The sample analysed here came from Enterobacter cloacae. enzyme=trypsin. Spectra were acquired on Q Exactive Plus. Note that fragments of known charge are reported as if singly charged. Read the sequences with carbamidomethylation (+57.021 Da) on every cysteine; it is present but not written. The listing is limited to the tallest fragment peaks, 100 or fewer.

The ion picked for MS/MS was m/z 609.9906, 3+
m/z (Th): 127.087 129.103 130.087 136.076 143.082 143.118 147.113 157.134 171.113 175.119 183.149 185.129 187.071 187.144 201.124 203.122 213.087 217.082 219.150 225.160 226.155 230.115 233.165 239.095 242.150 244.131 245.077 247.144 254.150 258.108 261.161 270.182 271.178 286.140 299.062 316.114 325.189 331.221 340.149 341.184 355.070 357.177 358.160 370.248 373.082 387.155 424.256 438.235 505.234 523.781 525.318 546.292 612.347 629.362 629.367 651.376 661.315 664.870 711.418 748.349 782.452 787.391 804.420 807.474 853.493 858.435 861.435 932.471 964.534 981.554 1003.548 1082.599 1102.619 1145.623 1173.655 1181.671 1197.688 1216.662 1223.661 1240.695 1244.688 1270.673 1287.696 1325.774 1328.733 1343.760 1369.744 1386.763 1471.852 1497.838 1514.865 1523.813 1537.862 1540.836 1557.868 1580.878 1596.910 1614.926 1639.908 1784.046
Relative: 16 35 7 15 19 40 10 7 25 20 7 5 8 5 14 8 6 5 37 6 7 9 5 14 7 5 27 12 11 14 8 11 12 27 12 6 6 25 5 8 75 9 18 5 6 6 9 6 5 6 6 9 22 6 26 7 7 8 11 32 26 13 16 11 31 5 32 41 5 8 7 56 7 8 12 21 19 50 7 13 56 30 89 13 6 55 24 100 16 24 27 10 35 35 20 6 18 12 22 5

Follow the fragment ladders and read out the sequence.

Precursor m/z 609.9906, charge 3+, neutral mass 1826.950 Da.

The y series is read from the C-terminus and starts from water plus a proton (19.018):
y1 147.113: +128.095 = K
y 525.318: +378.205 = a gap, left open
y 612.347: +87.029 = S
y 711.418: +99.071 = V
y 782.452: +71.034 = A
y 853.493: +71.041 = A
y 981.554: +128.061 = Q
y 1082.599: +101.045 = T
y 1181.671: +99.072 = V
y 1328.733: +147.062 = F
MH+ - last y ion: 499.22 = a gap, left open

b ladder from the N-terminus, baseline proton = 1.007:
b2 143.082: +142.075 = a gap consistent with A + A
b3 258.108: +115.026 = D
b4 387.155: +129.047 = E

From b 387.155, y 1328.733 and the neutral mass: 113.08 = L/I

Combined: <142.075>DELFVTQAAVS<378.205>K. These steps give only the mass of each gap. L is written for L/I.

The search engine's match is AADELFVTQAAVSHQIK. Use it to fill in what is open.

142.075: AA, 142.074 by calculation
378.205: HQI, 378.202 by calculation
Peptide mass: 1826.953 Da (calculated).

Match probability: 0.99
Labelled peaks:
129.10	y1-H2O
130.09	y1-NH3
143.08	b2
147.11	y1
230.12	a3
258.11	b3
370.25	y3-H2O
387.16	b4
525.32	y4
612.35	y5
664.87	y12++
711.42	y6
782.45	y7
853.49	y8
964.53	y9-NH3
981.55	y9
1082.60	y10
1181.67	y11
1328.73	y12